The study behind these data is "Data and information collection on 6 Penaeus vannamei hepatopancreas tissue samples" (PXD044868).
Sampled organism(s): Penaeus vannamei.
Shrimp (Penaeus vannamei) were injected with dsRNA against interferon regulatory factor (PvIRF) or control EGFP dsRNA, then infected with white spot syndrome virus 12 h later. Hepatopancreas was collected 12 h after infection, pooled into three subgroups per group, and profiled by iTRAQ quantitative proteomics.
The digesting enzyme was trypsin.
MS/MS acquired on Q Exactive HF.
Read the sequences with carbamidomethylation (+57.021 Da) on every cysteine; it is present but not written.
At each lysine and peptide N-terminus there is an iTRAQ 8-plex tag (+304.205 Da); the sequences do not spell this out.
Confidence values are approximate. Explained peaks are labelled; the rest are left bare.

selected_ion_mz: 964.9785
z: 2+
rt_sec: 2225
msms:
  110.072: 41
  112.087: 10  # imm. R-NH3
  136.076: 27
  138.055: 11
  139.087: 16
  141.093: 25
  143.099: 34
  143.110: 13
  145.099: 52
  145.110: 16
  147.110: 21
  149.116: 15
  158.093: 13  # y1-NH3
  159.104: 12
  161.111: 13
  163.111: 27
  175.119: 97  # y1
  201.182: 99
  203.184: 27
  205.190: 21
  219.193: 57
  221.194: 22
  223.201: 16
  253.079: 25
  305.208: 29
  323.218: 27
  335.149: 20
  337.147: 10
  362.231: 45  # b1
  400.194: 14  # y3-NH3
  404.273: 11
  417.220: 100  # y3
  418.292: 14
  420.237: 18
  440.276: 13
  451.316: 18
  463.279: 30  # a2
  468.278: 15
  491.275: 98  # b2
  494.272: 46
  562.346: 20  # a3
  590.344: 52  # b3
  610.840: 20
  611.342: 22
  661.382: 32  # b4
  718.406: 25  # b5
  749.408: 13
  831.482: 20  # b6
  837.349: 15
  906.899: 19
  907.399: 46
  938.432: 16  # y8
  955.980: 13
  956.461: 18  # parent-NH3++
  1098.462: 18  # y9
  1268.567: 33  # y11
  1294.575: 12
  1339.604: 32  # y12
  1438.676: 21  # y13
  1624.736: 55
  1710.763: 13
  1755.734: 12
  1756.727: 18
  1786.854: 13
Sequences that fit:
1. GEVAGLCGTFTDNQR (confidence 99%)
Modifications: only the fixed ones; Chemical formula: C73[13C]7H129N24[15N]O28S; Error: +3.1 ppm; Matched intensity: 39%; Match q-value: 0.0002; Protein: Hemocytin (C7M84_019117, A0A3R7QC43); Observed mass: 1927.942 Da; Residues the ladder does not order: G8-D12, N13-Q14